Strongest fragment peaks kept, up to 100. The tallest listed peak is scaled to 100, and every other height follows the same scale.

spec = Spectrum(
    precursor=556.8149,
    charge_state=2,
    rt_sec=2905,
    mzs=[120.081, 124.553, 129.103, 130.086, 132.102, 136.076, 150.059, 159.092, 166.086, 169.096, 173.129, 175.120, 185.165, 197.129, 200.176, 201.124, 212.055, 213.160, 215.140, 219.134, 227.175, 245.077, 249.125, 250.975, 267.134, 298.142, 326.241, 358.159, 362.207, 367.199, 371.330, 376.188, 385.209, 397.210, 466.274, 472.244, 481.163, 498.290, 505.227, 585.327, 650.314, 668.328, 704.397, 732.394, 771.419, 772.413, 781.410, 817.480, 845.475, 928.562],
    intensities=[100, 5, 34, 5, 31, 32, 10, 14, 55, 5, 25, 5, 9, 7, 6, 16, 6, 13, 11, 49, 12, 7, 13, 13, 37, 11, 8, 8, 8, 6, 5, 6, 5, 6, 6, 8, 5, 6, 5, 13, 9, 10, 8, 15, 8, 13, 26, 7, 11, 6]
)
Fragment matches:
y1: 132.102
b2: 197.129
y2-H2O: 201.124
y2: 219.134
internal-PAE: 298.142
internal-PSSL: 385.209
b4: 397.210
internal-PSSLL: 498.290
internal-PSSLLS: 585.327
b7-H2O: 650.314
b7: 668.328
b8: 781.410
y8: 845.475
Candidate sequences:
* VPAEPSSLLSL, 99%
Modifications: none
Precursor mass error: +2.5 ppm
Bond coverage: 7 of 10
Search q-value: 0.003
From protein: DISP complex protein LRCH3 (LRCH3, Q96II8)
Position in protein: 444-454
Observed mass: 1111.615 Da
Peptide ends: one end was not made by the enzyme
Order not fixed by the main ion series: V1-P2, P5-S7

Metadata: The material is from Homo sapiens. GFP-USF2 overexpressed in HEK293T; GFP-Trap magnetic bead pull-down; eluates purified and analysed by LC-MS/MS on an Orbitrap Exploris 240. Digestion was done with trypsin. Spectra were recorded on Orbitrap Exploris 240 using HCD fragmentation.